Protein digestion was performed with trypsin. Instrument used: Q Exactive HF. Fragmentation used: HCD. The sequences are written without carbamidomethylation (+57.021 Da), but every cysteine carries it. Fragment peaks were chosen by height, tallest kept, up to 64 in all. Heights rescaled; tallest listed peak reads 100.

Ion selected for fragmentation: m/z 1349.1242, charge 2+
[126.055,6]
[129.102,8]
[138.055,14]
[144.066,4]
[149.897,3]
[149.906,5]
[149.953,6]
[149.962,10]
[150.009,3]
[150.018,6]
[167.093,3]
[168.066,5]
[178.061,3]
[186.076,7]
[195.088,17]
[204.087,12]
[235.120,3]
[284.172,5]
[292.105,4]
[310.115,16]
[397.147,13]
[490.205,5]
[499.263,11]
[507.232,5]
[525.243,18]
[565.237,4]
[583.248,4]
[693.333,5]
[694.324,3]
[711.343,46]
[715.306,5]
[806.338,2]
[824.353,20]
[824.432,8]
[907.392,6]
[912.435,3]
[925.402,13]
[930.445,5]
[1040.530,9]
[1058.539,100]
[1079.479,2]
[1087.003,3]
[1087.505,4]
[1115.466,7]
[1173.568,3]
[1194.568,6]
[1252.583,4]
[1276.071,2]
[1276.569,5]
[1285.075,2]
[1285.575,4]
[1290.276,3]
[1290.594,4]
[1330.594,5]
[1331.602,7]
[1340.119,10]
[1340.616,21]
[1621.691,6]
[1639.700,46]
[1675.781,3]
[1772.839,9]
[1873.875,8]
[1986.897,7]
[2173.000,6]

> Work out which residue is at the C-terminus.
Lysine, K.

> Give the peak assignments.
284.172	y2
499.263	y4
711.343	y6
824.432	y7
1058.539	y9
1173.568	y10
1675.781	y15
1772.839	y16
1873.875	y17
2173.000	y20
1087.003	y20 2+
1194.568	y22 2+
195.088	b2
310.115	b3
397.147	b4
525.243	b5
824.353	b8
925.402	b9
1079.479	b11
1639.700	b16
1986.897	b19
1276.071	b24 2+
129.102	y1-H2O
693.333	y6-H2O
1040.530	y9-H2O
292.105	b3-H2O
507.232	b5-H2O
806.338	b8-H2O
907.392	b9-H2O
1621.691	b16-H2O
167.093	a2
1340.119	p-H2O 2+
1340.616	p-NH3 2+
235.120	int. PH
565.237	int. PDNTH
1087.505	y20 2+ 13C
1276.569	b24 2+ 13C

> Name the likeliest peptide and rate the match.
GHDSKPSDTPGPNAYDPHLPDNTHK
Estimated confidence: very high

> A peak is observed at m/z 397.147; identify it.
The peak at m/z 397.147 comes from b4, that is, the first 4 residues (GHDS), charge 1+.

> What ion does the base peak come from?
The peak at m/z 1058.539 belongs to y9, i.e. the last 9 residues (PHLPDNTHK), charge 1+.

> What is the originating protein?
Uncharacterized protein (A0A8R2QXQ3), residues 723 to 747; number of other genes with the same peptide: 6.

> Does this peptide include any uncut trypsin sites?
No, none.